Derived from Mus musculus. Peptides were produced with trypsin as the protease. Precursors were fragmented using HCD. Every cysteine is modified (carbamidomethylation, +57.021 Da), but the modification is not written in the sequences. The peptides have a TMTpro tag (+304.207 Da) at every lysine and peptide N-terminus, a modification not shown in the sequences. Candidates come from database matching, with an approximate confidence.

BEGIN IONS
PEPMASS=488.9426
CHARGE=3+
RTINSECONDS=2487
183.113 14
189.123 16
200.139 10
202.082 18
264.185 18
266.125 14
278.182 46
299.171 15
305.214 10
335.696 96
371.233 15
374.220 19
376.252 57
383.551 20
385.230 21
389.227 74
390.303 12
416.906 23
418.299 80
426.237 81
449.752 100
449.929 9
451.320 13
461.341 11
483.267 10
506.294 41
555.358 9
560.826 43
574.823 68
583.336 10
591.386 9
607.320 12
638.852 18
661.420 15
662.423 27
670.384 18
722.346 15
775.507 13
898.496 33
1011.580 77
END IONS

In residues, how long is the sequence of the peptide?
10 residues in total.

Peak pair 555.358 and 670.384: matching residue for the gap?
The observed gap, 115.026, agrees with the residue mass of aspartate (D), 115.027.

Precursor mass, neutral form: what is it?
A neutral mass of 1463.806 Da follows from (m/z − 1.00728) × 3.

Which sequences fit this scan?
  LHDVELHQVA (confidence 99%)

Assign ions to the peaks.
y2 = 189.12, b1 = 418.30, b2 = 555.36, b2++ = 278.18, b3 = 670.38, b3++ = 335.70, b4++ = 385.23, b5 = 898.50, b5++ = 449.75, b6 = 1011.58, b6++ = 506.29, b7++ = 574.82, b8++ = 638.85, y3-H2O = 299.17, a1 = 390.30, precursor-NH3+++ = 483.27, HQ internal = 266.13, intact tag = 305.21

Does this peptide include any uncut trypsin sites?
No, none.

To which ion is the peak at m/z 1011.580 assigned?
The peak at m/z 1011.580 comes from b6, that is, the first 6 residues (LHDVEL), charge 1+.

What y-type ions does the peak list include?
y2.